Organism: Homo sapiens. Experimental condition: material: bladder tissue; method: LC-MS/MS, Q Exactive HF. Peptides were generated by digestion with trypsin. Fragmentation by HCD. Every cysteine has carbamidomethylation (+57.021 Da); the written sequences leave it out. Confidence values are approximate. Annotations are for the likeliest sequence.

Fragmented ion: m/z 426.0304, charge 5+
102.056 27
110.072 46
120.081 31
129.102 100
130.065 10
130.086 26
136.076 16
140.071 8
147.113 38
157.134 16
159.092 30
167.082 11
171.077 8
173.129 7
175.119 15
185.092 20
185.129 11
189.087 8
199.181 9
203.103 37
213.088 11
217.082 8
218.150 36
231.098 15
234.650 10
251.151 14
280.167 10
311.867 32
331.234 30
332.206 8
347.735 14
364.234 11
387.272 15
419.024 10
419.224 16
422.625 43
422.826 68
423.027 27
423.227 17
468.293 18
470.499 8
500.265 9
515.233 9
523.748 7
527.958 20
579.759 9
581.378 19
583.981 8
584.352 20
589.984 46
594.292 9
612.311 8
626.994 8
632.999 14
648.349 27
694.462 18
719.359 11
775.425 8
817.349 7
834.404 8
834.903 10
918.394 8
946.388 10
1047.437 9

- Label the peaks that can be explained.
  y1 +K	147.113
y2 +A	218.150
y3 +L	331.234
y4 +H	468.293
y4 2+	234.650
y5 +L	581.378
y6 +L	694.462
y6 2+	347.735
y13 3+	527.958
y14 3+ +W	589.984
y15 3+ +E	632.999
b8 2+	523.748
y1-H2O	129.102
y1-NH3	130.086
b8-NH3 2+	515.233
b9-NH3 2+	579.759
prec-NH3 5+	422.625
int. LLH	364.234
E immonium	102.056
H immonium	110.072
W immonium	159.092
prec-NH3 5+ isotope	422.826
prec-NH3 5+ 2nd isotope	423.027
prec-NH3 5+ 3rd isotope	423.227

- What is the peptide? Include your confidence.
  KTEWSREEEEKLLHLAK (prob. 99%)

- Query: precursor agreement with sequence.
  Using the theoretical m/z of 426.0306, one obtains an error of -0.5 ppm.

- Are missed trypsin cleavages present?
  3 (after K1, R6 and K11).

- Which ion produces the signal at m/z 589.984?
  m/z 589.984 is assigned as y14 3+, that is, the last 14 residues (WSREEEEKLLHLAK), charge 3+.

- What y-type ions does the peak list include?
  y1, y2, y3, y4, y5, y6, y13, y14 and y15.